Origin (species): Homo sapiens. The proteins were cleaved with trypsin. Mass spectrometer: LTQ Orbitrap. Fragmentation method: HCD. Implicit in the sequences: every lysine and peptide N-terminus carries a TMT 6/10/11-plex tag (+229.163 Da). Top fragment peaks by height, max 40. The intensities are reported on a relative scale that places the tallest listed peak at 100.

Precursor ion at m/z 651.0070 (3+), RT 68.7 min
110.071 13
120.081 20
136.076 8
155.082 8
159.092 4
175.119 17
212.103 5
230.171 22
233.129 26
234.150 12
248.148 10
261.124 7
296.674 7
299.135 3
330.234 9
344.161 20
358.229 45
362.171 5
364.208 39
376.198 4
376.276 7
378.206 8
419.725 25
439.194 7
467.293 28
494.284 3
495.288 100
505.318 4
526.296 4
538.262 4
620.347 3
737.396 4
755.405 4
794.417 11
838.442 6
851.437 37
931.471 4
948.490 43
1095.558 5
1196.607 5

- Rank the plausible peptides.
    QHPYTFPGGSGTVFAR - confident

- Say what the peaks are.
  175.119 [y1], 737.396 [y7], 794.417 [y8], 851.437 [y9], 948.490 [y10], 1095.558 [y11], 1196.607 [y12], 358.229 [b1], 495.288 [b2], 248.148 [b2++], 296.674 [b3++], 755.405 [b4], 378.206 [b4++], 376.198 [y3-NH3], 931.471 [y10-NH3], 838.442 [b5-H2O], 419.725 [b5-H2O++], 330.234 [a1], 467.293 [a2], 155.082 [int. PG], 212.103 [int. PGG], 233.129 [int. PY-CO], 261.124 [int. PY], 299.135 [int. PGGS], 344.161 [int. PYT-H2O], 362.171 [int. PYT], 110.071 [H immonium], 120.081 [F immonium], 136.076 [Y immonium], 230.171 [tag ion]

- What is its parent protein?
  Polypeptide N-acetylgalactosaminyltransferase 2 (GALNT2, Q10471), residues 364 to 379.

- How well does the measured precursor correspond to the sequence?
  The theoretical m/z is 651.0056, which gives an error of +2.1 ppm.

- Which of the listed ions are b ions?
  b1, b2, b3 and b4.